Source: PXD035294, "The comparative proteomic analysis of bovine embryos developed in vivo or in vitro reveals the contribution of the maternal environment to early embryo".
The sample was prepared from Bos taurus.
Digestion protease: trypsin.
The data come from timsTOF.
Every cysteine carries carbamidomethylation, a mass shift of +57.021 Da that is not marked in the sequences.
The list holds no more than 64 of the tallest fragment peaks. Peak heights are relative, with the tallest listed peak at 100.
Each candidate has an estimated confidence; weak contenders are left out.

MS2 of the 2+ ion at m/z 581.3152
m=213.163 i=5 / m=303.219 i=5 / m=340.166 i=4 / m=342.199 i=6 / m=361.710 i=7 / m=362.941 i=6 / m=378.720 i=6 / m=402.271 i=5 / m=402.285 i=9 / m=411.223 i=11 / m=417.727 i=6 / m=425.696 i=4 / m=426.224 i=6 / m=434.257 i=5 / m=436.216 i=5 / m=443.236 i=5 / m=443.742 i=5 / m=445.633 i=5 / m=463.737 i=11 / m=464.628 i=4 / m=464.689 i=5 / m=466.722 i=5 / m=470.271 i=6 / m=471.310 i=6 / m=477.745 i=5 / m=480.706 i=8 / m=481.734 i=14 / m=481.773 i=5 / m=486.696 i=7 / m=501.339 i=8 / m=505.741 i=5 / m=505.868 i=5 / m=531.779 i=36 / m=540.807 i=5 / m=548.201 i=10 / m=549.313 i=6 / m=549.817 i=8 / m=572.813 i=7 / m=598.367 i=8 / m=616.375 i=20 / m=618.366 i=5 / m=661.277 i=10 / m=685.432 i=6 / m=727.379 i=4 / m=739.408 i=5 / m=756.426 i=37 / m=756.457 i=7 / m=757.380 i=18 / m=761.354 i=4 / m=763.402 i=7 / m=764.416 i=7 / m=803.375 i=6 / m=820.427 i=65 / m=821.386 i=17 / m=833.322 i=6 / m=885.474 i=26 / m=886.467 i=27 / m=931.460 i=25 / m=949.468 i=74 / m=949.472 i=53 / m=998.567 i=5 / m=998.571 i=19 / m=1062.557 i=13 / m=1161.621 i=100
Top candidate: VLEGM(ox)DVVRK
Confidence: 99%
Other contenders: none
Backbone bonds with an ion: 8 of 9 | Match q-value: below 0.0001 | Measured neutral mass: 1160.616 Da | Order taken from the database: R9-K10
Peak identities:
m=213.163 i=5 b2 / m=303.219 i=5 y2 / m=340.166 i=4 ? / m=342.199 i=6 b3 / m=361.710 i=7 ? / m=362.941 i=6 ? / m=378.720 i=6 ? / m=402.271 i=5 ? / m=402.285 i=9 y3 / m=411.223 i=11 ? / m=417.727 i=6 ? / m=425.696 i=4 ? / m=426.224 i=6 ? / m=434.257 i=5 ? / m=436.216 i=5 ? / m=443.236 i=5 ? / m=443.742 i=5 ? / m=445.633 i=5 ? / m=463.737 i=11 ? / m=464.628 i=4 ? / m=464.689 i=5 ? / m=466.722 i=5 y8-NH3++ / m=470.271 i=6 int. DVVR / m=471.310 i=6 ? / m=477.745 i=5 ? / m=480.706 i=8 ? / m=481.734 i=14 ? / m=481.773 i=5 ? / m=486.696 i=7 ? / m=501.339 i=8 y4 / m=505.741 i=5 ? / m=505.868 i=5 ? / m=531.779 i=36 y9++ / m=540.807 i=5 ? / m=548.201 i=10 ? / m=549.313 i=6 precursor-CH4SO++ / m=549.817 i=8 precursor-CH4SO++ M+1 / m=572.813 i=7 precursor-NH3++ / m=598.367 i=8 y5-H2O / m=616.375 i=20 y5 / m=618.366 i=5 ? / m=661.277 i=10 b6 / m=685.432 i=6 ? / m=727.379 i=4 ? / m=739.408 i=5 ? / m=756.426 i=37 ? / m=756.457 i=7 ? / m=757.380 i=18 ? / m=761.354 i=4 ? / m=763.402 i=7 y6 / m=764.416 i=7 ? / m=803.375 i=6 ? / m=820.427 i=65 y7 / m=821.386 i=17 ? / m=833.322 i=6 ? / m=885.474 i=26 y8-CH4SO / m=886.467 i=27 ? / m=931.460 i=25 y8-H2O / m=949.468 i=74 ? / m=949.472 i=53 y8 / m=998.567 i=5 ? / m=998.571 i=19 ? / m=1062.557 i=13 y9 / m=1161.621 i=100 precursor